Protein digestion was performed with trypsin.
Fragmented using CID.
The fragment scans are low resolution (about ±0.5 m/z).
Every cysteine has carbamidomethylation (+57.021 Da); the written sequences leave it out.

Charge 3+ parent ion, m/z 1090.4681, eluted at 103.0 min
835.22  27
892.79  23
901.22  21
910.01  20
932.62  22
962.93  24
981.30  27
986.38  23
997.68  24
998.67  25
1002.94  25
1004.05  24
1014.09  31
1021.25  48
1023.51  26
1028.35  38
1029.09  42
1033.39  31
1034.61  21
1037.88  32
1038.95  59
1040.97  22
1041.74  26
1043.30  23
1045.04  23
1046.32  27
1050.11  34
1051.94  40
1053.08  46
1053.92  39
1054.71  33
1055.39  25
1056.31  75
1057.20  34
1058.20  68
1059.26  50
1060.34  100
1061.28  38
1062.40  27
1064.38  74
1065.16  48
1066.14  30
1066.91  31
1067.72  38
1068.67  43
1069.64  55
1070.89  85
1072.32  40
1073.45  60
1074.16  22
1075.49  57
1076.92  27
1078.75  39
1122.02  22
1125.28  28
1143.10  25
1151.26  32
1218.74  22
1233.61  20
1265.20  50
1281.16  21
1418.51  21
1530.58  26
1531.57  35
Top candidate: AVNSLGEATCTAELIVETMEEGEGEEGGEEE
Match confidence: toss-up
Peak annotations:
- 835.22: y8
- 1021.25: y10
- 1530.58: b15
- 1125.28: b21++
- 986.38: b10-NH3